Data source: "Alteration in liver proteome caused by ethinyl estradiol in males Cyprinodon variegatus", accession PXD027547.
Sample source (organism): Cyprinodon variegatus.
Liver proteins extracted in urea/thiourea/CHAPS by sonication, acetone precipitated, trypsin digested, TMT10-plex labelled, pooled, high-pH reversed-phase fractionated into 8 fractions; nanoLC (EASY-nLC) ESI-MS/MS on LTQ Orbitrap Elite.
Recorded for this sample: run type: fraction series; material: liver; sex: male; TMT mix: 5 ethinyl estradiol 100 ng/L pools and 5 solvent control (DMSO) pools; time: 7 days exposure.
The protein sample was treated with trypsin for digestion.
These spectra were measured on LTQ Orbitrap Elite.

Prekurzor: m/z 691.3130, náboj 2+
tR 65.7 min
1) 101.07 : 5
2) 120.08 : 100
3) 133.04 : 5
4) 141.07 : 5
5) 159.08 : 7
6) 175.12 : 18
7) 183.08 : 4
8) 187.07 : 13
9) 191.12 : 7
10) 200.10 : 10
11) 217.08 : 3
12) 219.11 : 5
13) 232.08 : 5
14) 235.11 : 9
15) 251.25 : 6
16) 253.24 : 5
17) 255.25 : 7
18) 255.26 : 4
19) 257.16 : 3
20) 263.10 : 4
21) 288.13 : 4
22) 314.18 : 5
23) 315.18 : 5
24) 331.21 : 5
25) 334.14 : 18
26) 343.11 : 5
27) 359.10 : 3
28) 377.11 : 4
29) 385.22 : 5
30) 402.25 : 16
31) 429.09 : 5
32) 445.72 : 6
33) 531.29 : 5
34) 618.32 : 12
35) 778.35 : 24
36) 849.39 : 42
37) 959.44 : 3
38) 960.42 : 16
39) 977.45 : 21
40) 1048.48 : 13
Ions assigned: 120.08 imm. F | 849.39 y8 | 778.35 y7 | 977.45 y9 | 334.14 b3 | 175.12 y1 | 402.25 y4 | 960.42 y9-NH3 | 1048.48 y10 | 187.07 b2 | 618.32 y6 | 200.10 int. AQ | 235.11 int. DF-CO | 159.08 a2 | 191.12 int. FA-CO | 219.11 int. FA | 101.07 imm. Q | 133.04 imm. C(cam) | 385.22 y4-NH3 | 531.29 y5 | 331.21 y3 | 314.18 y3-NH3 | 232.08 int. AC(+57.02) | 377.11 int. C(+57.02)SE | 263.10 int. DF | 359.10 int. C(+57.02)SE-H2O | 959.44 y9-H2O | 217.08 int. SE | 257.16 y2-NH3
Assignment: ADFAQAC(+57.02)SEAGVR
Confidence: very high, 99%
Mods: carbamidomethylation on C7
Elemental formula: C56H88N18O21S
Calculated mass: 1380.6092 Da
Precursor error: +1.6 ppm
Backbone bonds with an ion: 10 of 12
Residues the ladder does not order: A1-D2, G11-V12